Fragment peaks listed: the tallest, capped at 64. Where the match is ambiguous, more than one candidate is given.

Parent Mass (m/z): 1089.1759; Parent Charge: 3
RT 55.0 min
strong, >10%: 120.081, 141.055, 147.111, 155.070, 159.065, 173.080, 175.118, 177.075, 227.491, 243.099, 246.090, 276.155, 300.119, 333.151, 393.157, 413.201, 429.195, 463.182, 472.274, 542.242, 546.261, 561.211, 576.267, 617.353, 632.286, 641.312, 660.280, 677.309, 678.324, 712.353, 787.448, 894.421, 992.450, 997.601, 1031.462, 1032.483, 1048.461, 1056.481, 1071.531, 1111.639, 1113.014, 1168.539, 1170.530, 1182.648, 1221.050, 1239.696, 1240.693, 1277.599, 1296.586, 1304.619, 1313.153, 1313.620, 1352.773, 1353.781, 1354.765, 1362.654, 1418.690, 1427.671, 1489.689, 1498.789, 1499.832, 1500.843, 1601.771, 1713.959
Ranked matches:
1. (ac)-AEGLEVALTDLQSSWNNVQHHTDEISSSR (0.99)
Chemical formula: C137H213N41O52
Precursor mass error: -6.9 ppm
Bond coverage: 16 of 28
Labelled peaks: y1 at 175.118, y8 at 894.421, y9 at 1031.462, y10 at 1168.539, y11 at 1296.586, y17^2+ at 992.450, y18^2+ at 1056.481, y19^2+ at 1113.014, y20^2+ at 1170.530, y21^2+ at 1221.050, y22^2+ at 1277.599, y24^2+ at 1362.654, b2 at 243.099, b3 at 300.119, b4 at 413.201, b5 at 542.242, b6 at 641.312, b7 at 712.353, y10-17^2+ at 576.267, y23-17^2+ at 1304.619, int(EGLE) at 429.195

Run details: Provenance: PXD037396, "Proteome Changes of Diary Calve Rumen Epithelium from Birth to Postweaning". The specimen is from Bos taurus. Sample details: strain: Holstein; material: rumen epithelium. The digesting enzyme was trypsin. Spectra were recorded on Q Exactive HF using HCD fragmentation.